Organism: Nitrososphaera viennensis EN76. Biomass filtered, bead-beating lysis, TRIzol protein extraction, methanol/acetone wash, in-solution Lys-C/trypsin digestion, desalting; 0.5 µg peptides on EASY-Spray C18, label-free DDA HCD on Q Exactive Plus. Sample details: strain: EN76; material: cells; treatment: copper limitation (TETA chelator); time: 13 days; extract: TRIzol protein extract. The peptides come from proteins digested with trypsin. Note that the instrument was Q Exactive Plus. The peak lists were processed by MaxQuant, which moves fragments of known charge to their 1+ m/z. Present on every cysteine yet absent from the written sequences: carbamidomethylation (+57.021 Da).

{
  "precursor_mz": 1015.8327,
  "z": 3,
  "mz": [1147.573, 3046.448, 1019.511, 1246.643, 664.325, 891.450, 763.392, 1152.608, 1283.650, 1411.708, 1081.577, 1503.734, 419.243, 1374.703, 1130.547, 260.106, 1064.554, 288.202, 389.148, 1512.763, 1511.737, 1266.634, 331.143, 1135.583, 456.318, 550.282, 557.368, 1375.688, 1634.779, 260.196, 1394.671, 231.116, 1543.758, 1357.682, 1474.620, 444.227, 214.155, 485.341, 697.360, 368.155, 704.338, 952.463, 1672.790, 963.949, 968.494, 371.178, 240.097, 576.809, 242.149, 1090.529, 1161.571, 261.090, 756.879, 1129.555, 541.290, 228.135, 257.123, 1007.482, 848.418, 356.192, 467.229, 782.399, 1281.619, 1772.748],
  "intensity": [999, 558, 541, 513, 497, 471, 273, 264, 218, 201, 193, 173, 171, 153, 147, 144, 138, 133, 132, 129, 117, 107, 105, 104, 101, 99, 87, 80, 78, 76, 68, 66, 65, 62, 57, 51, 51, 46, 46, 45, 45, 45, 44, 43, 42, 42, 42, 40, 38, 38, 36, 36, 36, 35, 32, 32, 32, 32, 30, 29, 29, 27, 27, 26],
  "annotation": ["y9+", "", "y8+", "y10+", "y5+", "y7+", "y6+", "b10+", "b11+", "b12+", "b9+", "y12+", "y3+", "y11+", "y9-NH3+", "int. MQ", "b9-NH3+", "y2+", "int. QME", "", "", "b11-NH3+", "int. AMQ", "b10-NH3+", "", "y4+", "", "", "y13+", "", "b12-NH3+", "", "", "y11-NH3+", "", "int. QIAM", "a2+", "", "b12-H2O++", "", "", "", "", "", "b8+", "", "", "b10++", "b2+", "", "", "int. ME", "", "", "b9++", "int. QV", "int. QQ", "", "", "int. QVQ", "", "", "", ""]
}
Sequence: QLEGQRQQIAMQMEQVQQQVNMMLR [very strong]
Theoretical neutral mass: 3044.4776 Da; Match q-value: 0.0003; Source protein: Prefoldin subunit alpha (pfdA, A0A060HV45); Residues: 148-172; Species: Nitrososphaera viennensis; Neutral mass: 3044.476 Da; Stretches of unproven order: Q1-L2, E3-Q8, L24-R25